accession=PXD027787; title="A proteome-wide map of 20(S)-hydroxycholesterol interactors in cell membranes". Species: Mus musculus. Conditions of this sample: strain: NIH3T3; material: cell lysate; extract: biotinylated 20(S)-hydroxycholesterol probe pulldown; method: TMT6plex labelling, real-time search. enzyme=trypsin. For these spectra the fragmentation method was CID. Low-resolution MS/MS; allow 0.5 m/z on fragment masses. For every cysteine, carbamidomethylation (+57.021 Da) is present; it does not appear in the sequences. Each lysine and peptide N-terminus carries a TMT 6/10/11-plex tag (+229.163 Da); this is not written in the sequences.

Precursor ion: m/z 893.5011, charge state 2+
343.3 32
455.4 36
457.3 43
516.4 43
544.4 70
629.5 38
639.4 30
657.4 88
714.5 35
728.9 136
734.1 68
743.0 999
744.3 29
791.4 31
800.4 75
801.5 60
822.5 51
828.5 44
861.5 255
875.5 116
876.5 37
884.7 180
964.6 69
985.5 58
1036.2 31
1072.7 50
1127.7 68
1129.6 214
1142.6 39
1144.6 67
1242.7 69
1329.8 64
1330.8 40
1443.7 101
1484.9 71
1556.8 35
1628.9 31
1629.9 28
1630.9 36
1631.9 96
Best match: LNSIGSYYKPW - very high, 99%
Mods: only the fixed ones
Theoretical neutral mass: 1784.9867 Da
Precursor error: +0.5 ppm
Matched intensity: 68%
Bond coverage: 10 of 10
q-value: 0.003
Source protein: Delta(24)-sterol reductase (Dhcr24, Q8VCH6)
Protein's organism: Mus musculus
Residues whose order the peaks leave open: none
Identified fragments: 822.5: y4+; 985.5: y5+; 1072.7: y6+; 1129.6: y7+; 1242.7: y8+; 1329.8: y9+; 1443.7: y10+; 343.3: b1+; 457.3: b2+; 544.4: b3+; 657.4: b4+; 714.5: b5+; 801.5: b6+; 964.6: b7+; 1127.7: b8+; 1484.9: b9+; 743.0: b9++; 791.4: b10++; 639.4: b4-H2O+; 516.4: a3+; 629.5: a4+; 884.7: parent-H2O++; 1330.8: y9+ 13C